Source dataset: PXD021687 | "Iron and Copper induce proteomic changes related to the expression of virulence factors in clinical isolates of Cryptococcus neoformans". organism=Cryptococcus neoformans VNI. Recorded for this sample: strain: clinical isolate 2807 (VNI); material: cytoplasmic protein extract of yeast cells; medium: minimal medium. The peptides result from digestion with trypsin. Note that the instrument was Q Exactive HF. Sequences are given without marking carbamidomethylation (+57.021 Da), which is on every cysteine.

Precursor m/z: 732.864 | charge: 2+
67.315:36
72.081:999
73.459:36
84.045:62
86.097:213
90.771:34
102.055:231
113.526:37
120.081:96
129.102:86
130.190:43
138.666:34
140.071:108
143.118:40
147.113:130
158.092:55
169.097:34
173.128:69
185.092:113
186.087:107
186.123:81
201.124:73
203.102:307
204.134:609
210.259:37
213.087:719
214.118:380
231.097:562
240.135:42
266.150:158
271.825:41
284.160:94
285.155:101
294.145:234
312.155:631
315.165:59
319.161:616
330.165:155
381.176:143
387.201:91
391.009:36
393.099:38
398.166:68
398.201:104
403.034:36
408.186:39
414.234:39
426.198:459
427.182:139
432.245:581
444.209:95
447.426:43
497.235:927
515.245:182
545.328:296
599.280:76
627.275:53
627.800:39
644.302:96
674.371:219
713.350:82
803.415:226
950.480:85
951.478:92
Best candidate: ETVNAFEEILDGK, 99%
Molecular formula: C64H101N15O24; Protein match: ATP synthase subunit beta (CNAG_05918, J9VPP7); Location: 504-516; Organism: Cryptococcus neoformans
Explained peaks:
67.315:36 unknown
72.081:999 immonium V
73.459:36 unknown
84.045:62 immonium E-H2O
86.097:213 immonium L/I
90.771:34 unknown
102.055:231 a1
113.526:37 unknown
120.081:96 immonium F
129.102:86 y1-H2O
130.190:43 unknown
138.666:34 unknown
140.071:108 unknown
143.118:40 unknown
147.113:130 y1
158.092:55 internal NA-CO
169.097:34 unknown
173.128:69 internal TV-CO
185.092:113 unknown
186.087:107 internal NA
186.123:81 y2-H2O
201.124:73 internal TV
203.102:307 a2
204.134:609 y2
210.259:37 unknown
213.087:719 b2-H2O
214.118:380 internal VN
231.097:562 b2
240.135:42 unknown
266.150:158 unknown
271.825:41 unknown
284.160:94 unknown
285.155:101 internal VNA
294.145:234 unknown
312.155:631 b3-H2O
315.165:59 internal TVN
319.161:616 y3
330.165:155 b3
381.176:143 unknown
387.201:91 unknown
391.009:36 unknown
393.099:38 unknown
398.166:68 unknown
398.201:104 unknown
403.034:36 unknown
408.186:39 unknown
414.234:39 y4-H2O
426.198:459 b4-H2O
427.182:139 b4-NH3
432.245:581 y4
444.209:95 b4
447.426:43 unknown
497.235:927 b5-H2O
515.245:182 b5
545.328:296 y5
599.280:76 unknown
627.275:53 unknown
627.800:39 unknown
644.302:96 b6-H2O
674.371:219 y6
713.350:82 unknown
803.415:226 y7
950.480:85 y8
951.478:92 y8 M+1